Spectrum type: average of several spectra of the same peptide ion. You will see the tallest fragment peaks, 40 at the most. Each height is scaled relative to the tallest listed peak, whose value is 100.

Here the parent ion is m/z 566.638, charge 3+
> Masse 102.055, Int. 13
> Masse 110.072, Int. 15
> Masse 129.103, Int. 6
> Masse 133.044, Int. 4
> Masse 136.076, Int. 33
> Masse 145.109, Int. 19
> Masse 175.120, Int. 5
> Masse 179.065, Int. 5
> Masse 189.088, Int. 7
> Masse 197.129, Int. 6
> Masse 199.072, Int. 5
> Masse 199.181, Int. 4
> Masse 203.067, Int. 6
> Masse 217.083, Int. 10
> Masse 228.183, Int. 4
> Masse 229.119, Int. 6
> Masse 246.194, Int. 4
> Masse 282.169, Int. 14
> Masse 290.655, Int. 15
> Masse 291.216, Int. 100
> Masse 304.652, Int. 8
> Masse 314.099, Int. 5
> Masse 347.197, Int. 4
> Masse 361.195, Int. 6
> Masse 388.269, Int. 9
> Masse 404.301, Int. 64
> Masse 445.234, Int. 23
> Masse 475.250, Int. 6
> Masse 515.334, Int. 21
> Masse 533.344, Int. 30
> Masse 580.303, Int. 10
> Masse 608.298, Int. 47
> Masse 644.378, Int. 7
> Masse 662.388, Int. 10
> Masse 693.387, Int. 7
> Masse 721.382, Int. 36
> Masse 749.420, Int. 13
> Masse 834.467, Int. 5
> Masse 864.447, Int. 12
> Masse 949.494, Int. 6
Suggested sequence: (+144.10)-HYYLLDSEELK(+144.10), probability 0.99
Modified residues: an iTRAQ 4-plex tag on the N-terminus and an iTRAQ 4-plex tag on K11
Formula: C73[13C]6H120N16[15N]2O23
Calculated monoisotopic mass: 1696.8916 Da
Bond coverage: 10 of 10
Fragment matches:
102.055,imm. E
110.072,imm. H
136.076,imm. Y
145.109,whole tag
189.088,internal-SE-CO
199.072,internal-SE-H2O
203.067,internal-DS
217.083,internal-SE
229.119,internal-LD
282.169,b1
291.216,y1
304.652,b3++
361.195,b4++
404.301,y2
445.234,b2
475.250,b6++
515.334,y3-H2O
533.344,y3
580.303,a3
608.298,b3
644.378,y4-H2O
662.388,y4
693.387,a4
721.382,b4
749.420,y5
834.467,b5
864.447,y6
949.494,b6

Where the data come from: This sample is of Plasmodium falciparum origin. Fragmented using HCD.